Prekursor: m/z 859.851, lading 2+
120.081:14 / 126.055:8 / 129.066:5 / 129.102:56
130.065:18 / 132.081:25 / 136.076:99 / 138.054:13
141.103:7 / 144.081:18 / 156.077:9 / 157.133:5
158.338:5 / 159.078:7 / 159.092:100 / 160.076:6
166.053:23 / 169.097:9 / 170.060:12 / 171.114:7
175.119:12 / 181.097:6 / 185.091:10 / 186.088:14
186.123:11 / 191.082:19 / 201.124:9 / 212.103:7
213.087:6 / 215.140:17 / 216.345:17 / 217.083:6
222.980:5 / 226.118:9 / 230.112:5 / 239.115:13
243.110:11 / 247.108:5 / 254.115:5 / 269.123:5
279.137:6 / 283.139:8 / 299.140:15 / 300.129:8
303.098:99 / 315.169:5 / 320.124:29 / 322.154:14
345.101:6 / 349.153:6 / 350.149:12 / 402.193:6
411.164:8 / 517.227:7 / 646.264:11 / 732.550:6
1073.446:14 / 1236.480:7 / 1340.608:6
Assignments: 320.124: y2 | 402.193: b4 | 517.227: b5 | 646.264: b6 | 1073.446: b11 | 283.139: b3-H2O | 243.110: internal-QGG | 300.129: internal-QGGG | 349.153: internal-GQY | 136.076: immonium Y | 159.092: immonium W
Sequence: DGKTDEQGGGQYYWD
ID confidence: more likely than not, 70%
Close rivals: n/a
Observed mass: 1717.687 Da

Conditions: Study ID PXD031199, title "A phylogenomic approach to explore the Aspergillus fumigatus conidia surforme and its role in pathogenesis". The sample: material: conidial surface peptides (trypsin shaving); medium: potato dextrose agar. The proteins had been digested by trypsin. The peptides were measured on Q Exactive HF.